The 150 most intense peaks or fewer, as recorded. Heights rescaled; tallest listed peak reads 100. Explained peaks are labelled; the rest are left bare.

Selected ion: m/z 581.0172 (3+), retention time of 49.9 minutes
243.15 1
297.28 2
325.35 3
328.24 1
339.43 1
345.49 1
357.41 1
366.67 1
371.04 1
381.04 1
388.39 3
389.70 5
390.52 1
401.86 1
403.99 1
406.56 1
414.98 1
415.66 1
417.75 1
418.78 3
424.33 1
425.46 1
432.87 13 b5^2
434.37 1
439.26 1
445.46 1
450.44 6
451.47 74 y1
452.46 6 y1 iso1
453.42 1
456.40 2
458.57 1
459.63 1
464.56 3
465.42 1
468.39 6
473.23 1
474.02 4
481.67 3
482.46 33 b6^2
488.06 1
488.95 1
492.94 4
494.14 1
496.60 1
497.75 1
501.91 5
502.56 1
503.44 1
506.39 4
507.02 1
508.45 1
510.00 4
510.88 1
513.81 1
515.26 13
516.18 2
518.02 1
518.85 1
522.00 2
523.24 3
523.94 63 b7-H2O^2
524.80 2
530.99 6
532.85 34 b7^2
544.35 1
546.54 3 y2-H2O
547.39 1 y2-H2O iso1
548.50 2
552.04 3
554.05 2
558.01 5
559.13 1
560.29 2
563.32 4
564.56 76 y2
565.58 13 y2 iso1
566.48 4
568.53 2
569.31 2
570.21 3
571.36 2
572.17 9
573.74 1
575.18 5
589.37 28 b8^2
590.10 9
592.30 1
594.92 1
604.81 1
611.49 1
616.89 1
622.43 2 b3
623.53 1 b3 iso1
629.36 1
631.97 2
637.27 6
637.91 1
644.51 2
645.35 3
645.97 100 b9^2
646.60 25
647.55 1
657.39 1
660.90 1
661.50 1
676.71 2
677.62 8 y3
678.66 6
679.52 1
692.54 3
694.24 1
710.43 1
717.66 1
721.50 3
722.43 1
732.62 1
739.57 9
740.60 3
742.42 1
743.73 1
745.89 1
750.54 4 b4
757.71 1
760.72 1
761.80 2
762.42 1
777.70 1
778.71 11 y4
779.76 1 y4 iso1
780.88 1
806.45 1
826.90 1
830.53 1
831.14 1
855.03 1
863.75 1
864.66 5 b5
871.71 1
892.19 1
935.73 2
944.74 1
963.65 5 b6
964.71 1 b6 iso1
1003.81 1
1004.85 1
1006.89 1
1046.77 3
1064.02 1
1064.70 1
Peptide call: (+304.21)-ESTQNVTLLK(+304.21) (prob. 99%)
Modified residues: a TMTpro tag on the N-terminus and a TMTpro tag on K10
Calculated mass: 1740.0278 Da
Mass error: +1.1 ppm
Matched intensity: 63%
Bonds covered: 7 of 9
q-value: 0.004
Source protein: Putative protein SNX29P2 (SNX29P2, Q8IUI4)

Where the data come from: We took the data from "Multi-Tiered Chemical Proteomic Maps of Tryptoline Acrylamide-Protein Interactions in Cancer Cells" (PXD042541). The sample was prepared from Homo sapiens. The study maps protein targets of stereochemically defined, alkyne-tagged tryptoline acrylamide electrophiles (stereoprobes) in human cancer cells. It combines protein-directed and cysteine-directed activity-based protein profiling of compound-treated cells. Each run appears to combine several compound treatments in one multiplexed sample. The sample: strain: Ramos; material: cells. Proteins were subjected to digestion with trypsin. The spectra were recorded with CID fragmentation. Fragment m/z values are accurate only to about 0.5.